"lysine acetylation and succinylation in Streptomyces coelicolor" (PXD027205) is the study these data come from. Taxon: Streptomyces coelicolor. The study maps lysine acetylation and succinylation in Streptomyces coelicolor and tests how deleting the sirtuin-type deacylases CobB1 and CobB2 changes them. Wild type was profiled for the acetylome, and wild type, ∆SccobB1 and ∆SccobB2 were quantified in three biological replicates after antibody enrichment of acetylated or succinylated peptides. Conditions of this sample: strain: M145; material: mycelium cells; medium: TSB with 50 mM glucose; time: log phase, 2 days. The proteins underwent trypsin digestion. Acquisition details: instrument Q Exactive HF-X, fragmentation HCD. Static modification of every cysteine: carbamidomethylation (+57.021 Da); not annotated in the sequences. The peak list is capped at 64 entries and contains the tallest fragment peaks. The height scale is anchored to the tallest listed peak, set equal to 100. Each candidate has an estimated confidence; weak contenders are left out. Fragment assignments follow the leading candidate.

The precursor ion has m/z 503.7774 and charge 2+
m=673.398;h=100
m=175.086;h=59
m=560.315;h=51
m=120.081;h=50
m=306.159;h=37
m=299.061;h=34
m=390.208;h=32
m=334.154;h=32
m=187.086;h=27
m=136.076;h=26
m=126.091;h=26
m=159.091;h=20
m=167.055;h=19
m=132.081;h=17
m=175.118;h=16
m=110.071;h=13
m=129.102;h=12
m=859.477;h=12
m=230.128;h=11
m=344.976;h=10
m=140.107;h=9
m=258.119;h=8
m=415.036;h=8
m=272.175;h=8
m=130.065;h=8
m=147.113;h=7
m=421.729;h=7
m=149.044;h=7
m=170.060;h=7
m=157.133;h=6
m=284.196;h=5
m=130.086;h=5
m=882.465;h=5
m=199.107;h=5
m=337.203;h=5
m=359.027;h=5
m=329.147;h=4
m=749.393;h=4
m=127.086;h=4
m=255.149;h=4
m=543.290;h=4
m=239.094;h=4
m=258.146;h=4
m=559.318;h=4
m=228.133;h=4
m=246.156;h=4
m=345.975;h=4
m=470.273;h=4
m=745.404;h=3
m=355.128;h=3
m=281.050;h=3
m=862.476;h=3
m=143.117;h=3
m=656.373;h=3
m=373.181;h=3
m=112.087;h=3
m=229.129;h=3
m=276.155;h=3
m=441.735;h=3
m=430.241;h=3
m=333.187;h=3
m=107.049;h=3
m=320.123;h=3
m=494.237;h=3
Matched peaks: 112.087: imm. R-NH3; 120.081: imm. F; 126.091: imm. K(ac)-NH3; 143.117: imm. K(ac); 159.091: imm. W; 175.118: y1; 228.133: int. K[Acetyl]G; 229.129: y2-NH3; 246.156: y2; 284.196: int. LK[Acetyl]; 306.159: a2; 333.187: y3; 334.154: b2; 337.203: y6^2+; 373.181: y4-NH3; 390.208: y4; 421.729: y7-NH3^2+; 430.241: y7^2+; 470.273: int. WLK[Acetyl]; 543.290: y5-NH3; 560.315: y5; 656.373: y6-NH3; 673.398: y6; 859.477: y7
Potential peptides:
- FWLK[Acetyl]GSAR (very high)
Elemental formula: C48H71N13O11 | Matched intensity: 53% | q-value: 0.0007 | Source protein: Type I polyketide synthase (SCO6274, Q9EX53) | Protein positions: 2670-2677 | Order taken from the database: none